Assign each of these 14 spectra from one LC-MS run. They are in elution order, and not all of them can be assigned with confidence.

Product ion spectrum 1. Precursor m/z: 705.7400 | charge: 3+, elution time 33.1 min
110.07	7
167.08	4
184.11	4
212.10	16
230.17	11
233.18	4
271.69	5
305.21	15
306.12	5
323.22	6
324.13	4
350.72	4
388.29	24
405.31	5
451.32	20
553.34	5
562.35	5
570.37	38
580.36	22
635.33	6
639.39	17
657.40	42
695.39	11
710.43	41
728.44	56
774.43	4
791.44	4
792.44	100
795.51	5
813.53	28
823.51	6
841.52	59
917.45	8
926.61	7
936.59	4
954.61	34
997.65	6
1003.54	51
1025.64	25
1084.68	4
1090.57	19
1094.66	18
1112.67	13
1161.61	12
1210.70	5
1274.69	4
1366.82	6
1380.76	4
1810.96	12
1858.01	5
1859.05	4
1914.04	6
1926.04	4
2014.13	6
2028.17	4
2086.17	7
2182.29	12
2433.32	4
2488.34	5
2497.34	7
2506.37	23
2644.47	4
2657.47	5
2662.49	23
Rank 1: K[TMTpro]HSAILASPNPDEK[TMTpro]
Conf.: confident, 99%
Chemical formula: C81[13C]14H157N21[15N]4O28; Mass error: +0.0 ppm; Share of listed intensity explained: 75%; Measured neutral mass: 2114.198 Da; Stretches of unproven order: K1-H2, P9-N10
Peak assignments:
- y1, 451.32
- y2, 580.36
- y3, 695.39
- y4, 792.44
- y6, 1003.54
- y7, 1090.57
- y8, 1161.61
- y9, 1274.69
- b2, 570.37
- b3, 657.40
- b4, 728.44
- b5, 841.52
- b6, 954.61
- b7, 1025.64
- b8, 1112.67
- y2-H2O, 562.35
- y4-H2O, 774.43
- b2-NH3, 553.34
- b3-H2O, 639.39
- b4-H2O, 710.43
- b5-H2O, 823.51
- b6-H2O, 936.59
- b8-H2O, 1094.66
- a1, 405.31
- a5, 813.53
- a6, 926.61
- a7, 997.65
- a8, 1084.68
- internal PN-CO, 184.11
- internal PN, 212.10
- imm. H, 110.07
- whole tag, 305.21

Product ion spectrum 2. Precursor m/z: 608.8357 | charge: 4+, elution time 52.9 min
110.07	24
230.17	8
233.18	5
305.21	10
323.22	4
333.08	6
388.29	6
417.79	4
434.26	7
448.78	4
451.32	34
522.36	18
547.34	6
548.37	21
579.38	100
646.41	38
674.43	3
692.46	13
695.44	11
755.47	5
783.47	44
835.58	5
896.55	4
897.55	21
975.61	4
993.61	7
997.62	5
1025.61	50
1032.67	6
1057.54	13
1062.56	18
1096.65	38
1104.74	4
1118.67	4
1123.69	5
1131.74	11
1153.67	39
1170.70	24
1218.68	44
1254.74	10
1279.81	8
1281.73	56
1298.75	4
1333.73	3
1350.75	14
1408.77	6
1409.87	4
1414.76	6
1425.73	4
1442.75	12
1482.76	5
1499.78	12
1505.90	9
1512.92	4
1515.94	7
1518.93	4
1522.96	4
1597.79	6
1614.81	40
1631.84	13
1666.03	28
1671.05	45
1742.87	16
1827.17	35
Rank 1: [TMTpro]-EIVHIQAGQC[Carbamidomethyl]GN[Deamidated]QIGAK[TMTpro]
Conf.: possible, 45%
Alternative assignments: [TMTpro]-EIVHIQ[Deamidated]AGQC[Carbamidomethyl]GNQIGAK[TMTpro] - unlikely, 15%; [TMTpro]-EIVHLQ[Deamidated]AGQC[Carbamidomethyl]GNQIGAK[TMTpro] - unlikely, 15%; [TMTpro]-EIVHIQAGQ[Deamidated]C[Carbamidomethyl]GNQIGAK[TMTpro] - unlikely, 10%
Measured neutral mass: 2431.314 Da
Peak assignments for the first candidate:
- y1, 451.32
- y2, 522.36
- y3, 579.38
- y4, 692.46
- b1, 434.26
- b2, 547.34
- b3, 646.41
- b4, 783.47
- b5, 896.55
- b5(2+), 448.78
- a4, 755.47
- internal C[Carbamidomethyl]GN[Deamidated], 333.08
- imm. H, 110.07
- whole tag, 305.21

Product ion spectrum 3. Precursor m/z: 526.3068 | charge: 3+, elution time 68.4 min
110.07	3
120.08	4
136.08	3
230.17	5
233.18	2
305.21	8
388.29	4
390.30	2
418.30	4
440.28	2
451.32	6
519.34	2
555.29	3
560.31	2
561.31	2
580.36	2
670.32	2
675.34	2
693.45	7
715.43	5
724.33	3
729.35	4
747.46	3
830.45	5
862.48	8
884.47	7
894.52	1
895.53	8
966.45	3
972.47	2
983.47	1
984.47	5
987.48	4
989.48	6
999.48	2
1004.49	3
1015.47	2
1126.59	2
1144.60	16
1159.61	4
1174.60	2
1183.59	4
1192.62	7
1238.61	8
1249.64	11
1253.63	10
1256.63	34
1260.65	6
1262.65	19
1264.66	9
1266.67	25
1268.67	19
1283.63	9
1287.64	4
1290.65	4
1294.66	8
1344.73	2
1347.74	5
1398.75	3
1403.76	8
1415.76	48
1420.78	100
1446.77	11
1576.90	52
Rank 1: [TMTpro]-LTVEDLEK[TMTpro], carrying a sodium ion in place of a proton (+21.982 Da) at an undetermined site
Conf.: possible, 40%
Measured neutral mass: 1575.899 Da
Peak assignments:
- y1, 451.32
- y2, 580.36
- y3, 693.45
- y4, 830.45
- y7, 1159.61
- b1, 418.30
- b2, 519.34
- b4, 747.46
- b5, 884.47
- b7, 1126.59
- a1, 390.30
- p, 1576.90
- whole tag, 305.21

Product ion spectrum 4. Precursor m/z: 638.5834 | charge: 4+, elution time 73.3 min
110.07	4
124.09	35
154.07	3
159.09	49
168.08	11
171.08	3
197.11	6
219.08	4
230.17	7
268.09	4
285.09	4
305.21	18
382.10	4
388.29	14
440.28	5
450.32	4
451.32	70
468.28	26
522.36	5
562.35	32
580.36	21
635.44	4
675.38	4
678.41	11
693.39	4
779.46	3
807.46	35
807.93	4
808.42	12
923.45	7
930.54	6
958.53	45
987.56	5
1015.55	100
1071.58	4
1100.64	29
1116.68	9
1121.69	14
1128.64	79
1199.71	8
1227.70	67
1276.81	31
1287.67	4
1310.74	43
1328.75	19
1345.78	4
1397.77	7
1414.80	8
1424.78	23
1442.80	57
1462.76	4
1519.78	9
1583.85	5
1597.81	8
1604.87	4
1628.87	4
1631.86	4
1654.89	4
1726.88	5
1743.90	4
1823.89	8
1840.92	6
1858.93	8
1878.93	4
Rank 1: [TMTpro]-YPIEHGIITNWDDME[Dehydrated]K[TMTpro]
Conf.: possible, 50%
Alternative assignments: [TMTpro]-YPIEHGIITNWDD[Dehydrated]MEK[TMTpro] - unlikely, 20%
Measured neutral mass: 2550.304 Da
Peak assignments for the first candidate:
- y1, 451.32
- y2, 562.35
- y3, 693.39
- y4, 808.42
- y5, 923.45
- b1, 468.28
- b3, 678.41
- b4, 807.46
- b8, 1227.70
- b9, 1328.75
- b10, 1442.80
- b11, 1628.87
- b12, 1743.90
- b13, 1858.93
- y3-H2O, 675.38
- b9-H2O, 1310.74
- b10-H2O, 1424.78
- b12-NH3, 1726.88
- b13-H2O, 1840.92
- a1, 440.28
- a4, 779.46
- a8, 1199.71
- a10, 1414.80
- imm. H, 110.07
- imm. W, 159.09
- whole tag, 305.21

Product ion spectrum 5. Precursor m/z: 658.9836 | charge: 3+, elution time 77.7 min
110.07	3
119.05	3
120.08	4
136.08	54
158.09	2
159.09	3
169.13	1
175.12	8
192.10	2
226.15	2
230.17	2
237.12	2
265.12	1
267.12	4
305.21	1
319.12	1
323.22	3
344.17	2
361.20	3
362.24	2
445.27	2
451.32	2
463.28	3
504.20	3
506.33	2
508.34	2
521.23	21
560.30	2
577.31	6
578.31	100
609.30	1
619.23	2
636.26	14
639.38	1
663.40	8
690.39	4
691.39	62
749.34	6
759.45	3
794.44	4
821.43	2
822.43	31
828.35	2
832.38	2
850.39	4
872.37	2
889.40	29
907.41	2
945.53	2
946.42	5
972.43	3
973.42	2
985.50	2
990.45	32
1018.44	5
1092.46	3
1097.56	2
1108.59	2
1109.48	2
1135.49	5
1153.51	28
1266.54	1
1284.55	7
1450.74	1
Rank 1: no peptide assigned
Measured neutral mass: 1973.929 Da

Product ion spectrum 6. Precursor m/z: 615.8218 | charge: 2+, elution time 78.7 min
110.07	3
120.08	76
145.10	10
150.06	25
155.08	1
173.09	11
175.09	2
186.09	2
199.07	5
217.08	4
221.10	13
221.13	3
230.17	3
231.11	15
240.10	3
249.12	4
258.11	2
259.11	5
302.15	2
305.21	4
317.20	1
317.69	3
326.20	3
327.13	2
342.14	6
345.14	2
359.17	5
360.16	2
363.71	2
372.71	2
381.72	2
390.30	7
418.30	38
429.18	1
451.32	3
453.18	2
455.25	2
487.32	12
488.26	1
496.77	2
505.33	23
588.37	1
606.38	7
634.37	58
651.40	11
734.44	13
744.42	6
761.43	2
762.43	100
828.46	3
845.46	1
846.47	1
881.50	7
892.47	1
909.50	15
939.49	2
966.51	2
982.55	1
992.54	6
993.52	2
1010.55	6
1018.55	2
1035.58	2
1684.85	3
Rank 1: [TMTpro]-ISEQFTAM
Conf.: confident, 99%
Chemical formula: C48[13C]7H88N10[15N]2O17S; Mass error: +0.3 ppm; Share of listed intensity explained: 85%; Measured neutral mass: 1229.629 Da; Stretches of unproven order: none
Peak assignments:
- y1, 150.06
- y2, 221.10
- b1, 418.30
- b2, 505.33
- b3, 634.37
- b4, 762.43
- b5, 909.50
- b6, 1010.55
- b2-H2O, 487.32
- b4-H2O, 744.42
- b5-NH3, 892.47
- b6-H2O, 992.54
- b6-NH3, 993.52
- a1, 390.30
- a3, 606.38
- a4, 734.44
- a5, 881.50
- a6, 982.55
- internal TA-CO, 145.10
- internal TA-H2O, 155.08
- internal TA, 173.09
- internal SE-H2O, 199.07
- internal SE, 217.08
- internal FT-CO, 221.13
- internal FT-H2O, 231.11
- internal EQ-H2O, 240.10
- internal FT, 249.12
- internal EQ, 258.11
- internal SEQ-H2O, 327.13
- internal SEQ, 345.14
- imm. F, 120.08
- whole tag, 305.21

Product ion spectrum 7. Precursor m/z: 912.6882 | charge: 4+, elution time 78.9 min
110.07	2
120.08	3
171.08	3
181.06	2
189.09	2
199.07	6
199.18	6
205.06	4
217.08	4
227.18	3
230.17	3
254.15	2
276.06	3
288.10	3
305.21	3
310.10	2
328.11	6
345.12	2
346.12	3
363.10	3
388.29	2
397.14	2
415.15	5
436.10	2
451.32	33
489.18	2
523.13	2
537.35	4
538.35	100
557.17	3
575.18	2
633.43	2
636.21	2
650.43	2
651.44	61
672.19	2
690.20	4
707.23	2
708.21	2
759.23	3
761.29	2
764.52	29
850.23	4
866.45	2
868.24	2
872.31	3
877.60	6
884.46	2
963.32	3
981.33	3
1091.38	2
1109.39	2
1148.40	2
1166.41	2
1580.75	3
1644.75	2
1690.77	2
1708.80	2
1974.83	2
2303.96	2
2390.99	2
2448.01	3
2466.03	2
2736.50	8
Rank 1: ESESC[Carbamidomethyl]DC[Carbamidomethyl]LQGFQLTHSLGGGTGSGM[Oxidation]GTLLISK[TMTpro]
Conf.: probable, 90%
Chemical formula: C145[13C]7H248N40[15N]2O55S3; Mass error: -0.0 ppm; Share of listed intensity explained: 83%; Measured neutral mass: 3646.724 Da; Stretches of unproven order: E1-S2, S4-D6, F11-G24, M25-T27
Peak assignments:
- y1, 451.32
- y2, 538.35
- y3, 651.44
- y4, 764.52
- y5, 877.60
- b2, 217.08
- b3, 346.12
- b6, 708.21
- b7, 868.24
- b8, 981.33
- b9, 1109.39
- b10, 1166.41
- b24, 2466.03
- y3-H2O, 633.43
- b2-H2O, 199.07
- b3-H2O, 328.11
- b4-H2O, 415.15
- b5-H2O, 575.18
- b6-H2O, 690.20
- b7-H2O, 850.23
- b8-H2O, 963.32
- b9-H2O, 1091.38
- b10-H2O, 1148.40
- b17-H2O, 1974.83
- b22-H2O, 2303.96
- b23-H2O, 2390.99
- b24-H2O, 2448.01
- a2, 189.09
- internal LL-CO, 199.18
- internal GM[Oxidation], 205.06
- internal LL, 227.18
- internal C[Carbamidomethyl]D, 276.06
- internal SC[Carbamidomethyl]D, 363.10
- internal C[Carbamidomethyl]DC[Carbamidomethyl], 436.10
- internal SC[Carbamidomethyl]DC[Carbamidomethyl], 523.13
- imm. H, 110.07
- imm. F, 120.08
- whole tag, 305.21

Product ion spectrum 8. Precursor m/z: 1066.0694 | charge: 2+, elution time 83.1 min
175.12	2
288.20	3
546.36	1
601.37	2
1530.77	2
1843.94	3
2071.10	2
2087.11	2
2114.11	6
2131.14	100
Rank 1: [TMTpro]-AAVPSGASTGIYEALELR with a sodium ion in place of a proton (+21.982 Da); the site is not settled
Conf.: possible, 40%
Measured neutral mass: 2130.124 Da
Peak assignments:
- y1, 175.12
- y2, 288.20
- y5, 601.37
- b3, 546.36
- b13, 1530.77
- b16, 1843.94
- p, 2131.14

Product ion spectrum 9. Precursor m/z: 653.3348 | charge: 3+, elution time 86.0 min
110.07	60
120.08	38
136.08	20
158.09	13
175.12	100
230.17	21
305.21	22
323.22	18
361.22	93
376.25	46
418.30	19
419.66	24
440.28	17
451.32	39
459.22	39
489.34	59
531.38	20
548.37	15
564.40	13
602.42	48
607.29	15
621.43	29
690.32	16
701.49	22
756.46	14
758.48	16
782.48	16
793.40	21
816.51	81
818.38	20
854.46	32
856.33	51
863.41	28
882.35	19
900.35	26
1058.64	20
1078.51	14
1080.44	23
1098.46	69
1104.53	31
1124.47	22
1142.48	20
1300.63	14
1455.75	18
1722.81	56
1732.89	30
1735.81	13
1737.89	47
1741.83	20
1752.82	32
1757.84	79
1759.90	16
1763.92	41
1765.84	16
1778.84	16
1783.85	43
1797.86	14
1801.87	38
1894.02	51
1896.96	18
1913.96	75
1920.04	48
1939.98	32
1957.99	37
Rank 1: none found
Measured neutral mass: 1956.983 Da

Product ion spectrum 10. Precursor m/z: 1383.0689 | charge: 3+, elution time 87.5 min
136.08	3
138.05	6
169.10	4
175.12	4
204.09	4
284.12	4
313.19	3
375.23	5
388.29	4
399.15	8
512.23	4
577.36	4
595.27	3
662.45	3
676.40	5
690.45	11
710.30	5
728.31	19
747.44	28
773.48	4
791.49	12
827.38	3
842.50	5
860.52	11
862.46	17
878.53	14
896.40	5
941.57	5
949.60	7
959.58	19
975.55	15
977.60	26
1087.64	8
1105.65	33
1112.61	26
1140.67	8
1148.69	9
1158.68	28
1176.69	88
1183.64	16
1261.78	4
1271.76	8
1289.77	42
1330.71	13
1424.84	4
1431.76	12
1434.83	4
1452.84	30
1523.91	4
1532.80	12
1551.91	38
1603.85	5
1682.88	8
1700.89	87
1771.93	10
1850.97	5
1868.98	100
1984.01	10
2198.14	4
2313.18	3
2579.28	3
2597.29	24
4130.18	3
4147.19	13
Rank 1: K[TMTpro]GSITSVQAIYVPADDLTDPAPATTFAHLDATTVLSR
Conf.: confident, 99%
Chemical formula: C178[13C]7H297N45[15N]2O60; Mass error: +0.9 ppm; Share of listed intensity explained: 89%; Measured neutral mass: 4146.185 Da; Stretches of unproven order: K1-S3, P13-D15, L17-T18, T32-V34, L35-S36
Peak assignments:
- y1, 175.12
- y3, 375.23
- y6, 676.40
- y7, 747.44
- y8, 862.46
- y9, 975.55
- y10, 1112.61
- y11, 1183.64
- y12, 1330.71
- y13, 1431.76
- y14, 1532.80
- y15, 1603.85
- y16, 1700.89
- y17, 1771.93
- y18, 1868.98
- y19, 1984.01
- y21, 2198.14
- y22, 2313.18
- b3, 577.36
- b4, 690.45
- b5, 791.49
- b6, 878.53
- b7, 977.60
- b8, 1105.65
- b9, 1176.69
- b10, 1289.77
- b11, 1452.84
- b12, 1551.91
- y16-H2O, 1682.88
- y18-H2O, 1850.97
- y25-NH3, 2579.28
- b5-H2O, 773.48
- b7-H2O, 959.58
- b8-H2O, 1087.64
- b9-H2O, 1158.68
- b10-H2O, 1271.76
- b11-H2O, 1434.83
- a4, 662.45
- a7, 949.60
- a9, 1148.69
- a10, 1261.78
- a11, 1424.84
- a12, 1523.91
- p, 4147.19
- internal PA, 169.10
- internal PAD, 284.12
- internal QAI, 313.19
- internal PADD, 399.15
- internal PADDL, 512.23
- imm. Y, 136.08

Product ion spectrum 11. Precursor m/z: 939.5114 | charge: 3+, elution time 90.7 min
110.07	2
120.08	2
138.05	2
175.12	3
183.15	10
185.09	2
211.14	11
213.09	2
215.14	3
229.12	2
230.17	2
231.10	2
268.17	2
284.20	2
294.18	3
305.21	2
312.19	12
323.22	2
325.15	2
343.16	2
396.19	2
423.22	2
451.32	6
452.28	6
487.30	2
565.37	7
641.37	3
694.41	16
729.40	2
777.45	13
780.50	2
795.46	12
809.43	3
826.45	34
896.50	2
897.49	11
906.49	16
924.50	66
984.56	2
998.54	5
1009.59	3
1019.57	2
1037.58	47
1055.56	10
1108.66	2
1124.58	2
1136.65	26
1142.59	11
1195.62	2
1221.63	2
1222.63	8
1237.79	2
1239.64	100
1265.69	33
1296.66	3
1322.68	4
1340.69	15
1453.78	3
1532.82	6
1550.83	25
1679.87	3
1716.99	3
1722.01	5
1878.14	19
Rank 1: [TMTpro]-FLETELVEPLTPSGTAPNQAQLR isolated at M+1
Conf.: confident, 99%
Chemical formula: C119[13C]7H204N30[15N]2O40; Share of listed intensity explained: 90%; Measured neutral mass: 2815.512 Da (M+1 peak); Stretches of unproven order: N18-Q19, A20-L22
Peak assignments:
- y1, 175.12
- y4, 487.30
- y6, 729.40
- y7, 826.45
- y8, 897.49
- y9, 998.54
- y10, 1055.56
- y11, 1142.59
- y12, 1239.64
- y13, 1340.69
- y14, 1453.78
- y15, 1550.83
- y16, 1679.87
- b1, 452.28
- b2, 565.37
- b3, 694.41
- b4, 795.46
- b5, 924.50
- b6, 1037.58
- b7, 1136.65
- b8, 1265.69
- y7-NH3, 809.43
- y11-H2O, 1124.58
- y12-H2O, 1221.63
- y12-NH3, 1222.63
- y13-H2O, 1322.68
- y15-H2O, 1532.82
- b4-H2O, 777.45
- b5-H2O, 906.49
- b6-H2O, 1019.57
- a5, 896.50
- a6, 1009.59
- a7, 1108.66
- internal PL-CO, 183.15
- internal PS, 185.09
- internal PL, 211.14
- internal ET-H2O, 213.09
- internal LT, 215.14
- internal VE, 229.12
- internal ET, 231.10
- internal PLT-H2O, 294.18
- internal PLT, 312.19
- internal TPSG, 343.16
- imm. F, 120.08
- whole tag, 305.21

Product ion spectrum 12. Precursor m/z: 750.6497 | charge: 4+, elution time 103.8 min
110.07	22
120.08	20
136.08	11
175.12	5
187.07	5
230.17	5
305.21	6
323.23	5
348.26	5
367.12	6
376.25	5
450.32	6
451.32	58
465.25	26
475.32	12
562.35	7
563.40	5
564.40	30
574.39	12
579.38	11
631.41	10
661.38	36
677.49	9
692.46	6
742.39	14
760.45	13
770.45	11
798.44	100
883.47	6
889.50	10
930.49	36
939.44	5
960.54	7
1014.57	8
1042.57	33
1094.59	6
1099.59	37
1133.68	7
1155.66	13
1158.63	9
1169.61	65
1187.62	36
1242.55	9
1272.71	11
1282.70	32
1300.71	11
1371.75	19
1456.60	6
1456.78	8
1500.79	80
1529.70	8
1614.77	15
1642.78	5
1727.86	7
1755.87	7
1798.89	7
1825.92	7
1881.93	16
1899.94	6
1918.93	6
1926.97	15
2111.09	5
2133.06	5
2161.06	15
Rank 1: [TMTpro]-AVVGEEALTSDDLLYLEFLQK[TMTpro] with a calcium ion in place of two protons (+37.947 Da) (unlocalised)
Conf.: probable, 90%
Measured neutral mass: 2998.570 Da
Peak assignments:
- y1, 451.32
- y2, 579.38
- y3, 692.46
- y12, 1825.92
- y13, 1926.97
- y15, 2111.09
- b1, 376.25
- b2, 475.32
- b3, 574.39
- b4, 631.41
- b5, 760.45
- b6, 889.50
- b7, 960.54
- b12, 1529.70
- b13, 1642.78
- b14, 1755.87
- b15, 1918.93
- b17, 2161.06
- y2-NH3, 562.35
- a1, 348.26
- a17, 2133.06
- imm. F, 120.08
- imm. Y, 136.08
- whole tag, 305.21

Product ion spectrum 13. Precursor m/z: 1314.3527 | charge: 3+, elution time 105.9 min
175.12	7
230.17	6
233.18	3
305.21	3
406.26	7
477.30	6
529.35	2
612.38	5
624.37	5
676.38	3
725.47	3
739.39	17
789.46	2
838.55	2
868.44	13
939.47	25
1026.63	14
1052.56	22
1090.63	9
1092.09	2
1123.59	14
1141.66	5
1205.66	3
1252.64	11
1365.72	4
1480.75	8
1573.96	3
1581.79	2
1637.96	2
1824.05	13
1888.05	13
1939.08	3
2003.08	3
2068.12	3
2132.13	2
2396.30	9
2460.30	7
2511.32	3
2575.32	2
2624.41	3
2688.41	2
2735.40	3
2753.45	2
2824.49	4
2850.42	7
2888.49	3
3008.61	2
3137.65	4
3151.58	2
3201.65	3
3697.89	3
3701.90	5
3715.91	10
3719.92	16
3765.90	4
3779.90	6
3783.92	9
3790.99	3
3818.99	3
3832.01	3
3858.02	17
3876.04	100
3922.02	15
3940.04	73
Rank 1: [TMTpro]-TAFDEAIAELDTLNEDSYK[TMTpro]DSTLIM[Oxidation]QLLR isolated at M+1
Conf.: confident, 99%
Chemical formula: C160[13C]14H281N37[15N]4O59S; Share of listed intensity explained: 65%; Measured neutral mass: 3940.036 Da (M+1 peak); Stretches of unproven order: L13-N14, S17-Y18, S21-L23, Q26-L28
Peak assignments:
- y1, 175.12
- y4, 529.35
- y5, 676.38
- y6, 789.46
- y9, 1090.63
- y10, 1205.66
- y11, 1637.96
- y13, 1888.05
- y14, 2003.08
- y15, 2132.13
- y18, 2460.30
- y19, 2575.32
- y20, 2688.41
- y22, 2888.49
- y25, 3201.65
- b1, 406.26
- b2, 477.30
- b3, 624.37
- b4, 739.39
- b5, 868.44
- b6, 939.47
- b7, 1052.56
- b8, 1123.59
- b9, 1252.64
- b10, 1365.72
- b11, 1480.75
- b12, 1581.79
- b19, 2735.40
- b20, 2850.42
- b23, 3151.58
- b28, 3765.90
- y5-CH4SO, 612.38
- y6-CH4SO, 725.47
- y7-CH4SO, 838.55
- y9-CH4SO, 1026.63
- y10-CH4SO, 1141.66
- y11-CH4SO, 1573.96
- y13-CH4SO, 1824.05
- y14-CH4SO, 1939.08
- y15-CH4SO, 2068.12
- y18-CH4SO, 2396.30
- y19-CH4SO, 2511.32
- y20-CH4SO, 2624.41
- y21-CH4SO, 2753.45
- y22-CH4SO, 2824.49
- y24-CH4SO, 3008.61
- y25-CH4SO, 3137.65
- p, 3940.04
- whole tag, 305.21

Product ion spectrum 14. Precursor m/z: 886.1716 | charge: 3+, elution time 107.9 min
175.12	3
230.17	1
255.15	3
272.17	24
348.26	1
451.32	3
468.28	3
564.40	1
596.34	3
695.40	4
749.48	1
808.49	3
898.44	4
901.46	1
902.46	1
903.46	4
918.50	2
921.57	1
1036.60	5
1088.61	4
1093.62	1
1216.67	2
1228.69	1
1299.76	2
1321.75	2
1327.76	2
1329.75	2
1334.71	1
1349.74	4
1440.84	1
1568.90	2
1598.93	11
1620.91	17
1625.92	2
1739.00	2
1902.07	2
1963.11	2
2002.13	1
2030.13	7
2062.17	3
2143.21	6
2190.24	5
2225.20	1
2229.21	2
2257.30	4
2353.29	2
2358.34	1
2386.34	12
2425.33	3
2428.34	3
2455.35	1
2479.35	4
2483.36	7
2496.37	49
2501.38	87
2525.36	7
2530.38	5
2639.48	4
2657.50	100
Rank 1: no confident match
Measured neutral mass: 2655.493 Da

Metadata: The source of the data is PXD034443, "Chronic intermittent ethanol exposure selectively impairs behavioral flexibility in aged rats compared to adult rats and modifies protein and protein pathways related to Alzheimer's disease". The sample derives from Rattus norvegicus. Experimental condition: material: hippocampus; time: young adult (8 weeks old at start); tmt mix: ethanol gavage and water gavage rats; fraction: 24. The enzyme used for digestion was trypsin. Mass spectrometer used: Q Exactive HF.